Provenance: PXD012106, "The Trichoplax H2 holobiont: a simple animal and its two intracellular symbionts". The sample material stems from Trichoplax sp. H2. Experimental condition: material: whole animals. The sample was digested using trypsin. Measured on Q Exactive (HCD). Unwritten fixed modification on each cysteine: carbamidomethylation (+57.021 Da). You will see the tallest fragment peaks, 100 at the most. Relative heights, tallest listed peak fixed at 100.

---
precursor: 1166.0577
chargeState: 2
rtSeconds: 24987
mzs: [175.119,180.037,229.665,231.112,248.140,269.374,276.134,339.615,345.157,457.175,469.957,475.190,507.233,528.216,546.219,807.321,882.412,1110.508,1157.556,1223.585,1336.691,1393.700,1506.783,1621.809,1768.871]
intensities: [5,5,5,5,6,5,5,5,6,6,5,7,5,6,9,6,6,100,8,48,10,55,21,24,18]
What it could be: {"QFSEAFDLGLLPMEFVNSMR": "near certain"}
Molecular formula: C105H159N25O31S2
Calculated monoisotopic mass: 2330.1075 Da
Precursor mass error: -2.9 ppm
Intensity explained: 86%
Cleavages seen: 11 of 19
Precursor neutral mass: 2330.101 Da
Order not fixed by the main ion series: Q1-F2, S3-A5, P12-M13, E14-V16, N17-M19
Peak labels:
y1 175.119
y4 507.233
y7 882.412
y9 1110.508
y10 1223.585
y11 1336.691
y12 1393.700
y13 1506.783
y14 1621.809
y15 1768.871
b2 276.134
b3-H2O 345.157
b5-NH3 546.219
a2 248.140
precursor-NH3^2 1157.556